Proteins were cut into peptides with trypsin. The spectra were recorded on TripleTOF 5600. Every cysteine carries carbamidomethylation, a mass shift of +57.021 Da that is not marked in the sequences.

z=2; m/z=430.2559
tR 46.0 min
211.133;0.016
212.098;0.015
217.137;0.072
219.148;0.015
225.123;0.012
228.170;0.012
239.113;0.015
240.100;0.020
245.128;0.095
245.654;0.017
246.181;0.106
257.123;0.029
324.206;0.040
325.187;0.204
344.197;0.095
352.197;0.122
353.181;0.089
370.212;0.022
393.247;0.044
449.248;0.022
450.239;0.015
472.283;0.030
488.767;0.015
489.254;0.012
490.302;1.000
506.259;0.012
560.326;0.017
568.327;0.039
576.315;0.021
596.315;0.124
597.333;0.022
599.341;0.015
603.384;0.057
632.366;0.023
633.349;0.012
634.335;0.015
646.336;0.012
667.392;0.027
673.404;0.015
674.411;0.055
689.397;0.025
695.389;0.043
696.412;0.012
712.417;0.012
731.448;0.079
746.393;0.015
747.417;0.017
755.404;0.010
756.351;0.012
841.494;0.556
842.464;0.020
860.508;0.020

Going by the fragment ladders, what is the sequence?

Precursor (2+) at m/z 430.2559: neutral mass 858.497 Da.

From a start of water plus a proton (19.018), the y ions read from the C-terminal end:
y2 246.181: +227.163 = possibly K + V (order not shown)
y3 393.247: +147.066 = F
y4 490.302: +97.055 = P
y5 603.384: +113.082 = L/I
y6 674.411: +71.027 = A
y7 731.448: +57.037 = G
Interval from the last y ion to the full peptide (MH+): 128.06 = Q

b ions in order from the N-terminus, measured from a proton (1.007):
b? 257.123: +256.116 = a gap consistent with Q + Q
b? 370.212: +113.089 = L/I

Result: QGALPF{227.163}, incomplete where a mass is shown. Leu and Ile weigh the same, so both are written L.

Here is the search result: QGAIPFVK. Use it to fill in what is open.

- VK: calculated 227.163, observed 227.163
Whole peptide: calculated 858.496 Da, measured 858.497.

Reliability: 0.99
Interpreted peaks:
- 246.181: y2
- 393.247: y3
- 490.302: y4
- 245.654: y4 2+
- 603.384: y5
- 674.411: y6
- 731.448: y7
- 257.123: b3
- 370.212: b4
- 228.170: y2-H2O
- 239.113: b3-H2O
- 240.100: b3-NH3
- 352.197: b4-H2O
- 353.181: b4-NH3
- 449.248: b5-H2O
- 450.239: b5-NH3
- 596.315: b6-H2O
- 695.389: b7-H2O
- 245.128: internal-PF
- 344.197: internal-PFV